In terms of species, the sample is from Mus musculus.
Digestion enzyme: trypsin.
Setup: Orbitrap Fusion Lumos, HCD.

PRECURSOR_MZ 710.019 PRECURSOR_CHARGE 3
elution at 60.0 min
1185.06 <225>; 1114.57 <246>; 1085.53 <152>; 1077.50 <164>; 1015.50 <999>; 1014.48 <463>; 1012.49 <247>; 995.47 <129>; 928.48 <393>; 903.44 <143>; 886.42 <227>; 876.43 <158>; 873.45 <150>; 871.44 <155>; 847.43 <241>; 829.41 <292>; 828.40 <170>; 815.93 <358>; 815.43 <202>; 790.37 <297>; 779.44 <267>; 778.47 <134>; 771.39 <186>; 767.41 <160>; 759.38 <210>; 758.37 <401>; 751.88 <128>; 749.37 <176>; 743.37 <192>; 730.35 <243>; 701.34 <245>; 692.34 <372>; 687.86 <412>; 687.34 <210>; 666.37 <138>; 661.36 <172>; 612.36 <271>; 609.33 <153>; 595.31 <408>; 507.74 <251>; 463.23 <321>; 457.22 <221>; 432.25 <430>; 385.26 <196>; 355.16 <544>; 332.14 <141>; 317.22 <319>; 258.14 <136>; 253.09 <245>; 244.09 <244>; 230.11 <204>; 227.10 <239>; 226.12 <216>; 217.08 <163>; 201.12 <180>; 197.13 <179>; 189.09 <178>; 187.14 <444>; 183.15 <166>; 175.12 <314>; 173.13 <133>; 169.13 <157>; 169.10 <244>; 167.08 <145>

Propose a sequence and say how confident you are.
DQGRPFQGQVSGLYYN[Deamidated]GLK
How sure: firm

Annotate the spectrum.
317.22: y3; 432.25: y4; 595.31: y5; 758.37: y6; 871.44: y7; 928.48: y8; 1015.50: y9; 1114.57: y10; 244.09: b2; 457.22: b4; 701.34: b6; 829.41: b7; 886.42: b8; 1014.48: b9; 507.74: b9++; 258.14: internal-SGL

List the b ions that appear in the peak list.
b2, b4, b6, b7, b8 and b9.